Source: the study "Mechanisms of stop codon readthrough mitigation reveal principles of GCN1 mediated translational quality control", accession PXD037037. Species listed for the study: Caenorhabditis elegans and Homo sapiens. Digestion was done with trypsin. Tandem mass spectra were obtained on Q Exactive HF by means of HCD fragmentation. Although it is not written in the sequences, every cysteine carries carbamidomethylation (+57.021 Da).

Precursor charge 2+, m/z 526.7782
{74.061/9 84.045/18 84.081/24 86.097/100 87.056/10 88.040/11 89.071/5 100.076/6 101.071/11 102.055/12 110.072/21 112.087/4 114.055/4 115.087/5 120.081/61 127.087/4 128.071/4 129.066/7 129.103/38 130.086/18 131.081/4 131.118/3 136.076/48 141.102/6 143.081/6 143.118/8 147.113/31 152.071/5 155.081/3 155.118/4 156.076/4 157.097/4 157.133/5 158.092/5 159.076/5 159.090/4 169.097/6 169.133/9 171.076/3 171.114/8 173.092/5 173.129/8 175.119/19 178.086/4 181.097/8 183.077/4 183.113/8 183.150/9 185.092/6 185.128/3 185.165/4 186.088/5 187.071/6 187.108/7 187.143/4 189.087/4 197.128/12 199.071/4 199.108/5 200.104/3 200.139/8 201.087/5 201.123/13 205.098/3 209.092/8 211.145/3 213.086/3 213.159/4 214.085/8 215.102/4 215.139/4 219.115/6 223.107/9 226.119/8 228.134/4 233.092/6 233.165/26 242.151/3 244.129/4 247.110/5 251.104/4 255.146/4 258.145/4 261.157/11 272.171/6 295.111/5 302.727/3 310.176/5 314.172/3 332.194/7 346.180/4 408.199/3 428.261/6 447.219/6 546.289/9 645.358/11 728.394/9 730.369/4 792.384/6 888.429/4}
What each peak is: {"147.11": "y1", "332.19": "y3", "447.22": "y4", "546.29": "y5", "645.36": "y6", "261.16": "b2", "408.20": "b3", "129.10": "y1-H2O", "130.09": "y1-NH3", "244.13": "y2-NH3", "314.17": "y6-H2O^2+", "728.39": "y7-CH4SO", "888.43": "b8-H2O", "233.17": "a2", "346.18": "internal-M(ox)VV", "84.08": "Imm-K-NH3", "86.10": "Imm-L/I", "87.06": "Imm-N", "88.04": "Imm-D", "120.08": "Imm-F"}
Putative peptide: LFM(ox)VVDANK (high)
Modified residues: oxidation on M3 | Formula: C47H77N11O14S | Calculated mass: 1051.5372 Da | Explained intensity: 42% | Backbone bonds with an ion: 6 of 8 | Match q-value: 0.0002 | Protein: Large neutral amino acids transporter small subunit 1 (aat-3, A0A0K3AVL7) | Precursor neutral mass: 1051.542 Da | Stretches of unproven order: L1-F2, A7-N8